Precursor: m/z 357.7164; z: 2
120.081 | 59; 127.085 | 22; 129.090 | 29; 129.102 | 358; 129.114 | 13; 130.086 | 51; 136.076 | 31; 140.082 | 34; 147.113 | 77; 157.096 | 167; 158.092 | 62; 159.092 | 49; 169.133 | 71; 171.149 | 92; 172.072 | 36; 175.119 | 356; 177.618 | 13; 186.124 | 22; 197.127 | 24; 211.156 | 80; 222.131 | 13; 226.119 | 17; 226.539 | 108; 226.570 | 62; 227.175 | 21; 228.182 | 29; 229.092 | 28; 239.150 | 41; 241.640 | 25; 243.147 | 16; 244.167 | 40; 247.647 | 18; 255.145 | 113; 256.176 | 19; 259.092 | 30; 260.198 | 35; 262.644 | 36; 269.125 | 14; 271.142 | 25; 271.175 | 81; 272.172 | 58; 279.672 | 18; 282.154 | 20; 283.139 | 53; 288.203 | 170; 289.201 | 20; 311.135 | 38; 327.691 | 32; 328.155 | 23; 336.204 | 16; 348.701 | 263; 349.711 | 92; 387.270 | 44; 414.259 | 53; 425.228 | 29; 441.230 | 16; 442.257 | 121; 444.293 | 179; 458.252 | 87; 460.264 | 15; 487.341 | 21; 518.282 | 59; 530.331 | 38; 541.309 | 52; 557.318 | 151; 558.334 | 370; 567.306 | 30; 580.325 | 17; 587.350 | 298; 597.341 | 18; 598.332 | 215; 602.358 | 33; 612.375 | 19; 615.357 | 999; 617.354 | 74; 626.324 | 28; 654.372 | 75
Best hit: VGNGVIR [firm]
PTMs: none; Mass error: -0.2 ppm; Share of listed intensity explained: 52%; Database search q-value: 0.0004; Protein match: Ribonuclease R (rnr, H9UB40)
Identified fragments:
129.102,a2
129.114,immonium R
157.096,b2
158.092,y1-NH3
172.072,internal GN
175.119,y1
229.092,internal GNG
243.147,a3
271.142,b3
271.175,y2-NH3
279.672,y5++
288.203,y2
311.135,b4-NH3
387.270,y3
444.293,y4
541.309,y5-NH3
558.334,y5
598.332,y6-NH3
615.357,y6

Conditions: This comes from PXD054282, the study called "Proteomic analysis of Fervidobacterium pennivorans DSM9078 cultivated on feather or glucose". Sample source (organism): Fervidobacterium pennivorans DSM 9078. Conditions of this sample: strain: DSM 9078; genome: CP003260. Digestion enzyme: trypsin. Data acquired on Orbitrap Exploris 480.